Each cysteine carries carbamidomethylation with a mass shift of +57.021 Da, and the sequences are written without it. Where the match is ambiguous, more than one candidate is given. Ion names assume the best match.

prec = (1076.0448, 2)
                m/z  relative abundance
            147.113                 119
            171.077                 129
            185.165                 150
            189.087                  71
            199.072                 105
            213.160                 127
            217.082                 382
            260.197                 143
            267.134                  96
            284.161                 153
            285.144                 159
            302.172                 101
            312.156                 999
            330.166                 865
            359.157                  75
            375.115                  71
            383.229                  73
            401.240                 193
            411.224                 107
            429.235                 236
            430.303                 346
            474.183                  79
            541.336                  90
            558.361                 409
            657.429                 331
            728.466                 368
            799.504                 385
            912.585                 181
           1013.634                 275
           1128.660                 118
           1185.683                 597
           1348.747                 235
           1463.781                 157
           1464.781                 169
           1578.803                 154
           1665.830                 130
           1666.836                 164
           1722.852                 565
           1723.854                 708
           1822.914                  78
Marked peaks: 312.156 = b3-H2O, 330.166 = b3, 1723.854 = y17 isotope, 1185.683 = y12, 1722.852 = y17, 558.361 = y5, 799.504 = y8, 217.082 = b2, 728.466 = y7, 430.303 = y4, 657.429 = y6, 1013.634 = y10, 429.235 = b4, 1348.747 = y13, 401.240 = a4, 912.585 = y9, 1464.781 = y14 isotope, 1666.836 = y16 isotope, 1463.781 = y14, 1578.803 = y15, 185.165 = int(LV-CO), 260.197 = y2, 1665.830 = y16, 213.160 = int(LV), 147.113 = y1, 1128.660 = y11, 411.224 = b4-H2O, 199.072 = b2-H2O, 302.172 = a3, 541.336 = y5-NH3, 359.157 = int(VGSD), 189.087 = a2, 375.115 = int(GSDD)
Likeliest peptide: N(deam)TLVGSDDYGDTLAAVQGLLK [95%]
PTMs: deamidation on N1 | Elemental formula: C93H151N23O35 | Error: +0.3 ppm | Matched intensity: 92% | Bonds covered: 18 of 20 | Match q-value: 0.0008 | Source protein: Spectrin alpha chain, non-erythrocytic 1-like (LOC116308157, A0A6P8J9G7) | Observed mass: 2150.075 Da

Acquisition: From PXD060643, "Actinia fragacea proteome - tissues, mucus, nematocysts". The sample analysed here came from Actinia fragacea. Sample details: extract: SDT buffer protein extract, trypsin digest. Proteins were digested with trypsin. Peptides were fragmented with HCD and the spectra were recorded on Q Exactive HF.